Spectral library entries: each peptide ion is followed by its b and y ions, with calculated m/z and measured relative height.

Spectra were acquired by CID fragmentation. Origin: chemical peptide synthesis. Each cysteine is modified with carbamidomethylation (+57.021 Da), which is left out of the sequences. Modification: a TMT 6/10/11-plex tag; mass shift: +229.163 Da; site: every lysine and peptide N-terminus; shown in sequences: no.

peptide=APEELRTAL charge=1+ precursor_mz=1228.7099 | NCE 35
> 398.260 ... 200 "b2"
> 460.288 ... 1300 "y4"
> 527.303 ... 2000 "b3"
> 573.372 ... 10000 "y5"
> 656.345 ... 4199 "b4"
> 702.414 ... 6099 "y6"
> 769.429 ... 2500 "b5"
> 831.457 ... 200 "y7"
> 925.530 ... 6201 "b6"
> 928.510 ... 5898 "y8"
> 1026.578 ... 1899 "b7"
> 1097.615 ... 3899 "b8"

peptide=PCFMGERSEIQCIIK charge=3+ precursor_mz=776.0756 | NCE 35
> 376.276 ... 10000 "y1"
> 487.254 ... 1562 "b2"
> 489.360 ... 7812 "y2"
> 554.267 ... 2500 "b7++"
> 566.833 ... 312 "y7++"
> 597.784 ... 2188 "b8++"
> 602.444 ... 3750 "y3"
> 610.350 ... 938 "y8++"
> 634.322 ... 2812 "b3"
> 662.305 ... 8750 "b9++"
> 688.400 ... 7500 "y9++"
> 718.847 ... 4062 "b10++"
> 752.921 ... 1250 "y10++"
> 762.474 ... 5312 "y4"
> 765.363 ... 2500 "b4"
> 781.432 ... 625 "y11++"
> 782.876 ... 1250 "b11++"
> 822.384 ... 1875 "b5"
> 846.952 ... 4062 "y12++"
> 862.891 ... 6875 "b12++"
> 890.533 ... 3438 "y5"
> 919.433 ... 6562 "b13++"
> 920.487 ... 5938 "y13++"
> 951.427 ... 3750 "b6"
> 975.976 ... 8125 "b14++"
> 1000.502 ... 2500 "y14++"
> 1003.617 ... 3750 "y6"
> 1107.528 ... 312 "b7"
> 1132.660 ... 625 "y7"
> 1194.560 ... 938 "b8"
> 1219.692 ... 1250 "y8"
> 1323.602 ... 938 "b9"
> 1375.793 ... 625 "y9"
> 1436.686 ... 625 "b10"
> 1564.745 ... 312 "b11"

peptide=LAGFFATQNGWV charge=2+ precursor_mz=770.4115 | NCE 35
> 304.166 ... 435 "y2"
> 343.254 ... 1087 "b1"
> 414.291 ... 870 "b2"
> 471.313 ... 217 "b3"
> 475.230 ... 435 "y4"
> 603.289 ... 870 "y5"
> 618.381 ... 10000 "b4"
> 704.336 ... 3697 "y6"
> 836.487 ... 5218 "b6"
> 922.442 ... 1087 "y8"
> 937.534 ... 2609 "b7"
> 1065.593 ... 2826 "b8"
> 1126.532 ... 435 "y10"
> 1179.636 ... 1304 "b9"
> 1197.569 ... 435 "y11"
> 1236.657 ... 4565 "b10"

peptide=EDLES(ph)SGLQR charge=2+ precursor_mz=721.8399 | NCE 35
> 280.661 ... 200 "y5++"
> 303.178 ... 1100 "y2"
> 359.213 ... 3999 "b1"
> 364.160 ... 400 "y6++"
> 416.262 ... 1400 "y3"
> 428.682 ... 500 "y7++"
> 473.283 ... 6699 "y4"
> 474.240 ... 10000 "b2"
> 485.224 ... 1100 "y8++"
> 542.737 ... 2200 "y9++"
> 560.315 ... 8501 "y5"
> 587.324 ... 3201 "b3"
> 716.366 ... 300 "b4"
> 856.356 ... 900 "y7"
> 883.365 ... 1200 "b5"
> 969.440 ... 3401 "y8"
> 970.397 ... 3301 "b6"
> 1027.418 ... 400 "b7"
> 1084.467 ... 1500 "y9"
> 1140.502 ... 1100 "b8"
> 1268.561 ... 2400 "b9"

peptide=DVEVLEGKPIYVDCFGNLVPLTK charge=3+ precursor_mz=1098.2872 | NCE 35
> 345.197 ... 300 "b1"
> 376.276 ... 600 "y1"
> 444.266 ... 300 "b2"
> 477.323 ... 700 "y2"
> 573.308 ... 800 "b3"
> 590.407 ... 300 "y3"
> 664.895 ... 1500 "b8++"
> 672.377 ... 600 "b4"
> 687.460 ... 7998 "y4"
> 713.421 ... 100 "b9++"
> 769.963 ... 600 "b10++"
> 785.461 ... 700 "b5"
> 786.529 ... 1700 "y5"
> 796.439 ... 200 "y12++"
> 851.495 ... 1300 "b11++"
> 899.613 ... 500 "y6"
> 901.029 ... 900 "b12++"
> 914.503 ... 1100 "b6"
> 958.543 ... 4199 "b13++"
> 971.525 ... 100 "b7"
> 983.039 ... 300 "y15++"
> 1013.656 ... 400 "y7"
> 1038.558 ... 1100 "b14++"
> 1070.677 ... 1801 "y8"
> 1112.092 ... 300 "b15++"
> 1140.603 ... 500 "b16++"
> 1161.668 ... 100 "y16++"
> 1190.179 ... 1400 "y17++"
> 1197.624 ... 3000 "b17++"
> 1217.745 ... 300 "y9"
> 1254.167 ... 3000 "b18++"
> 1254.700 ... 4500 "y18++"
> 1303.701 ... 10000 "b19++"
> 1311.242 ... 500 "y19++"
> 1328.783 ... 1200 "b8"
> 1352.227 ... 200 "b20++"
> 1360.777 ... 400 "y20++"
> 1377.776 ... 1400 "y10"
> 1408.769 ... 200 "b21++"
> 1425.835 ... 300 "b9"
> 1459.293 ... 300 "b22++"
> 1474.832 ... 500 "y22++"
> 1492.803 ... 600 "y11"
> 1538.919 ... 300 "b10"
> 1591.872 ... 200 "y12"
> 1965.072 ... 200 "y15"

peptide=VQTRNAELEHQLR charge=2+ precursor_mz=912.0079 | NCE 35
> 288.203 ... 290 "y2"
> 329.239 ... 870 "b1"
> 416.262 ... 435 "y3"
> 457.297 ... 1014 "b2"
> 514.788 ... 435 "b7++"
> 553.320 ... 10000 "y4"
> 558.345 ... 435 "b3"
> 571.330 ... 290 "b8++"
> 633.339 ... 145 "y10++"
> 635.851 ... 1884 "b9++"
> 682.363 ... 1160 "y5"
> 683.863 ... 435 "y11++"
> 704.381 ... 4348 "b10++"
> 714.446 ... 1740 "b4"
> 747.892 ... 870 "y12++"
> 768.410 ... 9131 "b11++"
> 795.447 ... 7246 "y6"
> 824.952 ... 5073 "b12++"
> 828.489 ... 1160 "b5"
> 899.526 ... 580 "b6"
> 924.490 ... 580 "y7"
> 995.527 ... 1740 "y8"
> 1028.569 ... 6523 "b7"
> 1109.570 ... 2463 "y9"
> 1141.653 ... 1449 "b8"
> 1270.695 ... 9854 "b9"
> 1366.719 ... 290 "y11"
> 1407.754 ... 1160 "b10"
> 1494.777 ... 290 "y12"
> 1535.813 ... 580 "b11"
> 1648.897 ... 2463 "b12"

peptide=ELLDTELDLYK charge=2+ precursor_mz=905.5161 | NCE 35
> 359.213 ... 2300 "b1"
> 376.276 ... 2700 "y1"
> 472.297 ... 2400 "b2"
> 539.339 ... 2100 "y2"
> 585.381 ... 2300 "b3"
> 613.329 ... 100 "y8++"
> 652.423 ... 9502 "y3"
> 700.408 ... 10000 "b4"
> 767.450 ... 1899 "y4"
> 801.456 ... 1100 "b5"
> 880.534 ... 2300 "y5"
> 930.498 ... 2200 "b6"
> 1009.577 ... 1100 "y6"
> 1043.582 ... 1200 "b7"
> 1110.624 ... 7100 "y7"
> 1158.609 ... 7300 "b8"
> 1225.651 ... 2600 "y8"
> 1271.693 ... 1500 "b9"
> 1338.735 ... 1700 "y9"
> 1434.757 ... 1100 "b10"
> 1451.819 ... 1400 "y10"

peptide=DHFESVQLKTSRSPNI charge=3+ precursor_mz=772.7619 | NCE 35
> 345.197 ... 5907 "b1"
> 423.203 ... 909 "b5++"
> 430.230 ... 909 "y4"
> 472.737 ... 454 "b6++"
> 482.256 ... 1818 "b2"
> 536.767 ... 1363 "b7++"
> 566.338 ... 909 "y8++"
> 586.331 ... 909 "y5"
> 593.309 ... 1363 "b8++"
> 622.880 ... 1818 "y9++"
> 629.324 ... 4091 "b3"
> 673.363 ... 2272 "y6"
> 686.909 ... 3635 "y10++"
> 736.443 ... 2272 "y11++"
> 758.367 ... 4091 "b4"
> 779.959 ... 454 "y12++"
> 822.461 ... 909 "b10++"
> 844.481 ... 2272 "y13++"
> 845.399 ... 1363 "b5"
> 865.978 ... 1818 "b11++"
> 918.015 ... 2726 "y14++"
> 944.028 ... 909 "b12++"
> 944.468 ... 1818 "b6"
> 986.544 ... 10000 "y15++"
> 987.544 ... 4544 "b13++"
> 1036.070 ... 454 "b14++"
> 1072.526 ... 3635 "b7"
> 1131.668 ... 909 "y8"
> 1185.610 ... 909 "b8"
> 1244.752 ... 454 "y9"

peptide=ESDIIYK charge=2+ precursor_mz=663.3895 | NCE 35
> 359.213 ... 1200 "b1"
> 376.276 ... 1600 "y1"
> 446.245 ... 400 "b2"
> 539.339 ... 3501 "y2"
> 561.272 ... 10000 "b3"
> 652.423 ... 2100 "y3"
> 674.356 ... 1700 "b4"
> 765.507 ... 7900 "y4"
> 787.440 ... 2600 "b5"
> 880.534 ... 900 "y5"
> 950.503 ... 1300 "b6"
> 967.566 ... 2200 "y6"

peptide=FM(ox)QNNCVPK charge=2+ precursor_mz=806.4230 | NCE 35
> 376.276 ... 1100 "y1"
> 377.239 ... 800 "b1"
> 473.328 ... 10000 "y2"
> 524.274 ... 300 "b2"
> 572.397 ... 700 "y3"
> 618.307 ... 400 "y8++"
> 652.333 ... 300 "b3"
> 732.428 ... 800 "y4"
> 766.376 ... 3501 "b4"
> 846.471 ... 400 "y5"
> 880.418 ... 400 "b5"
> 960.513 ... 600 "y6"
> 1040.449 ... 1200 "b6"
> 1088.572 ... 500 "y7"
> 1139.518 ... 5298 "b7"
> 1235.607 ... 800 "y8"
> 1236.570 ... 400 "b8"

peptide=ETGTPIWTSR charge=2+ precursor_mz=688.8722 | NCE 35
> 262.151 ... 400 "y2"
> 331.685 ... 2300 "y5++"
> 359.213 ... 5098 "b1"
> 363.199 ... 1000 "y3"
> 459.246 ... 100 "y8++"
> 460.260 ... 2000 "b2"
> 517.282 ... 2000 "b3"
> 549.278 ... 2500 "y4"
> 618.330 ... 7998 "b4"
> 662.362 ... 600 "y5"
> 715.382 ... 400 "b5"
> 759.415 ... 6099 "y6"
> 828.466 ... 10000 "b6"
> 860.462 ... 1300 "y7"
> 917.484 ... 4099 "y8"
> 1014.546 ... 3999 "b7"
> 1018.532 ... 9199 "y9"
> 1115.593 ... 1600 "b8"
> 1202.625 ... 2700 "b9"

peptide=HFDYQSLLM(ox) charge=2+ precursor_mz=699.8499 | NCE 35
> 279.137 ... 2400 "y2"
> 367.229 ... 100 "b1"
> 392.221 ... 500 "y3"
> 460.727 ... 1300 "b5++"
> 479.253 ... 1000 "y4"
> 504.243 ... 2300 "b6++"
> 514.298 ... 200 "b2"
> 560.785 ... 5200 "b7++"
> 607.312 ... 400 "y5"
> 617.327 ... 10000 "b8++"
> 629.324 ... 800 "b3"
> 770.375 ... 300 "y6"
> 792.388 ... 500 "b4"
> 920.446 ... 2300 "b5"
> 1007.478 ... 1200 "b6"
> 1032.471 ... 100 "y8"
> 1120.562 ... 4600 "b7"
> 1233.646 ... 2600 "b8"

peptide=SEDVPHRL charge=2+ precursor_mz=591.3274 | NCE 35
> 288.203 ... 100 "y2"
> 317.202 ... 200 "b1"
> 425.262 ... 100 "y3"
> 446.245 ... 500 "b2"
> 447.730 ... 400 "b6++"
> 522.315 ... 1000 "y4"
> 525.780 ... 2400 "b7++"
> 561.272 ... 10000 "b3"
> 621.383 ... 7900 "y5"
> 660.340 ... 1200 "b4"
> 736.410 ... 400 "y6"
> 757.393 ... 100 "b5"
> 865.453 ... 100 "y7"
> 894.452 ... 200 "b6"

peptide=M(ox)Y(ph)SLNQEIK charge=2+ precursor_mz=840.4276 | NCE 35
> 376.276 ... 10000 "y1"
> 377.206 ... 2100 "b1"
> 489.360 ... 7402 "y2"
> 618.402 ... 3101 "y3"
> 620.235 ... 600 "b2"
> 707.267 ... 1300 "b3"
> 746.461 ... 3000 "y4"
> 820.351 ... 1500 "b4"
> 860.504 ... 2900 "y5"
> 934.394 ... 1801 "b5"
> 973.588 ... 1400 "y6"
> 1060.620 ... 1200 "y7"
> 1062.453 ... 1801 "b6"
> 1191.495 ... 5098 "b7"
> 1303.650 ... 2300 "y8"
> 1304.579 ... 7100 "b8"